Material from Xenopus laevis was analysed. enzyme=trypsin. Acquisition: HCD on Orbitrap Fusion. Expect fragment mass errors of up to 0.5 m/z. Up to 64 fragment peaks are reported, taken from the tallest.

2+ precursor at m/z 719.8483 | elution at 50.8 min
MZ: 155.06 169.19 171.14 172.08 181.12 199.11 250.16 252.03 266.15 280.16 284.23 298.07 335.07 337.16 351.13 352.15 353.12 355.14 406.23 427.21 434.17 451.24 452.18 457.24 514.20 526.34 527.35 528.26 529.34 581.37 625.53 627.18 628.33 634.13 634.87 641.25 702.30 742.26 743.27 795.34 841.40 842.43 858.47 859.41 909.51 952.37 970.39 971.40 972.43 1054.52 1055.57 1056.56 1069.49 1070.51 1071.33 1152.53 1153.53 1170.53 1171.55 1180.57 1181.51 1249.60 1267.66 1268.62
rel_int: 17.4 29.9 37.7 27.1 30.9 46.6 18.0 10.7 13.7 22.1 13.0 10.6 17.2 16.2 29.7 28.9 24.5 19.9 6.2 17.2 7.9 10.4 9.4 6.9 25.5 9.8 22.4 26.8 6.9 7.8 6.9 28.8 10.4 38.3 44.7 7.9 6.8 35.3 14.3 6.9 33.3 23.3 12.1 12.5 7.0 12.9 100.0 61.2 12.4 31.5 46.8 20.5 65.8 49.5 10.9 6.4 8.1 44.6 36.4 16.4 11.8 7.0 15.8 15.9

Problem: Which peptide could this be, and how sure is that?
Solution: GNPTVEVDLYTCK
Confidence: 0.99
Could also be: none found

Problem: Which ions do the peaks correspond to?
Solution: y8 at 970.39, y9 at 1069.49, y8 13C at 971.40, y9 13C at 1070.51, y10 at 1170.53, y11²⁺ at 634.13, y10 13C at 1171.55, y6 at 742.26, y7 at 841.40, y3 at 351.13, y5 at 627.18, b2 at 172.08, y4 at 514.20, y7 13C at 842.43, y2 at 250.16, b2-NH3 at 155.06, y11 at 1267.66, y6 13C at 743.27, y8-H2O at 952.37, b3-NH3 at 252.03, y5 13C at 628.33, b5-H2O at 451.24, y9-H2O²⁺ at 526.34, y10-NH3 at 1153.53, b6-NH3 at 581.37, y11-H2O at 1249.60, b8-NH3 at 795.34, y10-H2O at 1152.53